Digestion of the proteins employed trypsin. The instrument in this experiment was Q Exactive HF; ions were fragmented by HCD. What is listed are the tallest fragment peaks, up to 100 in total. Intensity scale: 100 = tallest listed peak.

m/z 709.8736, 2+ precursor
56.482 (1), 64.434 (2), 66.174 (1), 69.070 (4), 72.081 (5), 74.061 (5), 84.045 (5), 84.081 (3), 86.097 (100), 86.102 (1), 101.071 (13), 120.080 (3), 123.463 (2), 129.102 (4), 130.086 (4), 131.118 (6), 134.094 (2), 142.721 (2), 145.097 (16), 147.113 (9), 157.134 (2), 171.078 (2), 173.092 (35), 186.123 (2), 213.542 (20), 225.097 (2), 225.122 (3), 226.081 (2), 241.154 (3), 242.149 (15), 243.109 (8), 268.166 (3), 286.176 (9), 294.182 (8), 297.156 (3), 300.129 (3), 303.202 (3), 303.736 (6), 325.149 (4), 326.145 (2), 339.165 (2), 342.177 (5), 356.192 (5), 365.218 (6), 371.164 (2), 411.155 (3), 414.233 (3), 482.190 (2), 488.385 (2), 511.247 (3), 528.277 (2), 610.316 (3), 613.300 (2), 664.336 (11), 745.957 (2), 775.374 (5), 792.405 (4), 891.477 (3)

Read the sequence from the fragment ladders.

The neutral mass of the precursor (m/z 709.8736, 2+) is 1417.733 Da.

Reading from the C-terminal end, the y series starts at water plus a proton (19.018):
y1 147.113: +128.095 = K
y2 294.182: +147.069 = F
y3 365.218: +71.036 = A
y ion 664.336: +299.118 = a gap that this step does not resolve
y ion 792.405: +128.069 = Q
y ion 891.477: +99.072 = V
Mass difference, last y ion to MH+: 527.26 = a gap that this step does not resolve

b ladder from the N-terminus, baseline proton = 1.007:
b2 173.092: +172.085 = a gap that may be A + T (this step gives no order)
b3 286.176: +113.084 = L/I
b4 414.233: +128.057 = Q
b5 528.277: +114.044 = N

These steps get as far as {172.085}LQNVQ{299.118}AFK, leaving the gaps open. Any L could be I.

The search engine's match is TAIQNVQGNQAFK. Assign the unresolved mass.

TA accounts for the 172.085 gap (calc. 172.085).
GNQ accounts for the 299.118 gap (calc. 299.123).
Peptide mass: 1417.731 Da (calculated).

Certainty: confident, 99%
Peak labels:
ion	m/z
y(1)	147.113
y(2)	294.182
y(3)	365.218
y(6)	664.336
y(7)	792.405
y(8)	891.477
b(2)	173.092
b(3)	286.176
b(4)	414.233
b(5)	528.277
y(1)-H2O	129.102
y(1)-NH3	130.086
y(7)-NH3	775.374
b(3)-H2O	268.166
b(5)-NH3	511.247
b(6)-NH3	610.316
a(1)	74.061
a(2)	145.097
IQ internal	242.149
QN internal	243.109
QGN internal	300.129
QNV internal	342.177
IQN internal	356.192
immonium V	72.081
immonium Q-NH3	84.045
immonium K-NH3	84.081
immonium L/I	86.097
immonium Q	101.071
immonium F	120.080